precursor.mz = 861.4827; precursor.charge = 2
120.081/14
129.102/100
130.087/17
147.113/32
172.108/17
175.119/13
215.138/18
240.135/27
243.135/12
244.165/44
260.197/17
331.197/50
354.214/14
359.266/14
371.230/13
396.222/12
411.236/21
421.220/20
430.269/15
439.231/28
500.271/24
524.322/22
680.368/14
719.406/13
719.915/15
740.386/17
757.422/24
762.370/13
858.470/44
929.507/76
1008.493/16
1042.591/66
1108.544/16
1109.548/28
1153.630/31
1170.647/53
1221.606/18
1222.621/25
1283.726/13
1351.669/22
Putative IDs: {"IGGGPGLQLATGNGVVSPK": "very high, 99%"}
PTMs: none; Molecular formula: C75H128N22O24; Calculated monoisotopic mass: 1720.9472 Da; Precursor mass error: +2.1 ppm; Share of listed intensity explained: 66%; Cleavages seen: 11 of 18; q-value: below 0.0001; Residues the ladder does not order: I1-G4, P5-G6, G12-V15
Annotation: 129.102 y1-H2O | 130.087 y1-NH3 | 147.113 y1 | 244.165 y2 | 331.197 y3 | 396.222 int PGLQ | 411.236 a6 | 421.220 b6-H2O | 430.269 y4 | 439.231 b6 | 680.368 b8 | 719.406 y15 2+ | 740.386 y8-NH3 | 757.422 y8 | 858.470 y9 | 929.507 y10 | 1042.591 y11 | 1153.630 y12-NH3 | 1170.647 y12 | 1283.726 y13
Looks chimeric with: IEKELTEMC(cam)EVVIK/2 at m/z 860.95, with 243.135 b2 | 260.197 y2 | 359.266 y3 | 371.230 b3 | 500.271 b4 | 1108.544 y9

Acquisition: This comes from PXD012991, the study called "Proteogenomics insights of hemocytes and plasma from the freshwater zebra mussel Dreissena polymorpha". Derived from Dreissena polymorpha. The enzyme used for digestion was trypsin. Run on Q Exactive.